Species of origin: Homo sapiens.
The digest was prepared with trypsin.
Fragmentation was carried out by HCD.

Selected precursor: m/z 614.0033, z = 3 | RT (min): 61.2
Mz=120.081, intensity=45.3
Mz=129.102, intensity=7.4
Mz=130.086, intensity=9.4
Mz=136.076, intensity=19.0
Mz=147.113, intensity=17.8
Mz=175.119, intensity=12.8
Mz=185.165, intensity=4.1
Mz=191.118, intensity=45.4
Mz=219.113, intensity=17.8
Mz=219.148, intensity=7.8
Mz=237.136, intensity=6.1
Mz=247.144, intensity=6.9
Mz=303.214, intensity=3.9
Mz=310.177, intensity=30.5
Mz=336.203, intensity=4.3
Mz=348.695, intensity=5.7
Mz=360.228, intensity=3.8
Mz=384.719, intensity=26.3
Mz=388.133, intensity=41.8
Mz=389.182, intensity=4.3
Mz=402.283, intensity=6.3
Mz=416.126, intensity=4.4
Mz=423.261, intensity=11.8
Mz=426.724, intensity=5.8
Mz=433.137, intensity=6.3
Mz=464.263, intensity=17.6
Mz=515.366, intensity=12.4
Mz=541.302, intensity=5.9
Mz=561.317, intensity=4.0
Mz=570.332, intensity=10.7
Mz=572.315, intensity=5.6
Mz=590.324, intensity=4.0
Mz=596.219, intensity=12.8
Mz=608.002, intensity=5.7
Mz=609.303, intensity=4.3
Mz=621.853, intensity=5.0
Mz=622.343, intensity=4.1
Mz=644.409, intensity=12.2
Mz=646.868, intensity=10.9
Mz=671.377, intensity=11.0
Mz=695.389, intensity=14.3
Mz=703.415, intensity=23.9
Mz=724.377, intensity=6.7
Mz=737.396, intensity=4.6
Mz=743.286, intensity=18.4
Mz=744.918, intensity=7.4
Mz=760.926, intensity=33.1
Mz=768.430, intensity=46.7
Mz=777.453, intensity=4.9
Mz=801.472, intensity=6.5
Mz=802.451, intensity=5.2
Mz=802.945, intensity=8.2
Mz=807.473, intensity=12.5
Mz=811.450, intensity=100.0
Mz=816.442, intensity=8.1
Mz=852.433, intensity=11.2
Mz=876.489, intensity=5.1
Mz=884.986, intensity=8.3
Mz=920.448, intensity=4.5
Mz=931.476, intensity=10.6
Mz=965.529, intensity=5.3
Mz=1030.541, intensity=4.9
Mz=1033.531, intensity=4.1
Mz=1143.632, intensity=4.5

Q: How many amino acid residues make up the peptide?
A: Its length is 15 residues.

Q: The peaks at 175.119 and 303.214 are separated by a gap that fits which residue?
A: A residue mass of 128.095, that of lysine (K), matches the observed gap of 128.095.

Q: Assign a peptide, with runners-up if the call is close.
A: AFTDLTRDIYELVKR
Probability: 99%

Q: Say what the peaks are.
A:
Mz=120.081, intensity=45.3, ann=imm F
Mz=129.102, intensity=7.4, ann=none
Mz=130.086, intensity=9.4, ann=none
Mz=136.076, intensity=19.0, ann=imm Y
Mz=147.113, intensity=17.8, ann=none
Mz=175.119, intensity=12.8, ann=y1
Mz=185.165, intensity=4.1, ann=none
Mz=191.118, intensity=45.4, ann=a2
Mz=219.113, intensity=17.8, ann=b2
Mz=219.148, intensity=7.8, ann=none
Mz=237.136, intensity=6.1, ann=none
Mz=247.144, intensity=6.9, ann=none
Mz=303.214, intensity=3.9, ann=y2
Mz=310.177, intensity=30.5, ann=none
Mz=336.203, intensity=4.3, ann=none
Mz=348.695, intensity=5.7, ann=none
Mz=360.228, intensity=3.8, ann=none
Mz=384.719, intensity=26.3, ann=none
Mz=388.133, intensity=41.8, ann=none
Mz=389.182, intensity=4.3, ann=none
Mz=402.283, intensity=6.3, ann=y3
Mz=416.126, intensity=4.4, ann=none
Mz=423.261, intensity=11.8, ann=none
Mz=426.724, intensity=5.8, ann=none
Mz=433.137, intensity=6.3, ann=none
Mz=464.263, intensity=17.6, ann=none
Mz=515.366, intensity=12.4, ann=y4
Mz=541.302, intensity=5.9, ann=y13^3
Mz=561.317, intensity=4.0, ann=none
Mz=570.332, intensity=10.7, ann=none
Mz=572.315, intensity=5.6, ann=none
Mz=590.324, intensity=4.0, ann=y14^3
Mz=596.219, intensity=12.8, ann=none
Mz=608.002, intensity=5.7, ann=precursor-H2O^3
Mz=609.303, intensity=4.3, ann=none
Mz=621.853, intensity=5.0, ann=none
Mz=622.343, intensity=4.1, ann=none
Mz=644.409, intensity=12.2, ann=y5
Mz=646.868, intensity=10.9, ann=y10^2
Mz=671.377, intensity=11.0, ann=none
Mz=695.389, intensity=14.3, ann=none
Mz=703.415, intensity=23.9, ann=y11^2
Mz=724.377, intensity=6.7, ann=none
Mz=737.396, intensity=4.6, ann=none
Mz=743.286, intensity=18.4, ann=none
Mz=744.918, intensity=7.4, ann=none
Mz=760.926, intensity=33.1, ann=y12^2
Mz=768.430, intensity=46.7, ann=none
Mz=777.453, intensity=4.9, ann=none
Mz=801.472, intensity=6.5, ann=none
Mz=802.451, intensity=5.2, ann=y13-H2O^2
Mz=802.945, intensity=8.2, ann=y13-NH3^2
Mz=807.473, intensity=12.5, ann=y6
Mz=811.450, intensity=100.0, ann=y13^2
Mz=816.442, intensity=8.1, ann=none
Mz=852.433, intensity=11.2, ann=none
Mz=876.489, intensity=5.1, ann=none
Mz=884.986, intensity=8.3, ann=y14^2
Mz=920.448, intensity=4.5, ann=b8
Mz=931.476, intensity=10.6, ann=none
Mz=965.529, intensity=5.3, ann=none
Mz=1030.541, intensity=4.9, ann=none
Mz=1033.531, intensity=4.1, ann=b9
Mz=1143.632, intensity=4.5, ann=none